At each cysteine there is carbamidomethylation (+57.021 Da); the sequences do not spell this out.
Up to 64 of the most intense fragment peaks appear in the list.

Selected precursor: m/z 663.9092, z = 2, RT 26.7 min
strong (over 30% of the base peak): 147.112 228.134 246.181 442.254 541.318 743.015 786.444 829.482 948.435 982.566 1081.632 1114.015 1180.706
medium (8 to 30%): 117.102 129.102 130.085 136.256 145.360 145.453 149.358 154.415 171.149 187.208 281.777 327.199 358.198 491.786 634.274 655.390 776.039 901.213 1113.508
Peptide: RGTATVSLPVVVK (probable)
Theoretical neutral mass: 1325.8031 Da | Mass error: +0.6 ppm | Explained intensity: 54% | Cleavages seen: 5 of 12 | Measured neutral mass: 1325.804 Da | Order not fixed by the main ion series: R1-L8
Explained peaks: [(147.11, "y_1"), (246.18, "y_2"), (786.44, "b_8"), (442.25, "b_9++"), (982.57, "b_10"), (491.79, "b_10++"), (1081.63, "b_11"), (541.32, "b_11++"), (1180.71, "b_12"), (129.10, "y_1-H2O"), (130.09, "y_1-NH3"), (655.39, "precursor-NH3++")]

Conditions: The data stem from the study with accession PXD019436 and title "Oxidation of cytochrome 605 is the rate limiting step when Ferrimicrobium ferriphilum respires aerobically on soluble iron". Sample origin: Ferrimicrobium acidiphilum DSM 19497. Proteolysis: trypsin. Which instrument and fragmentation? Orbitrap Fusion and HCD.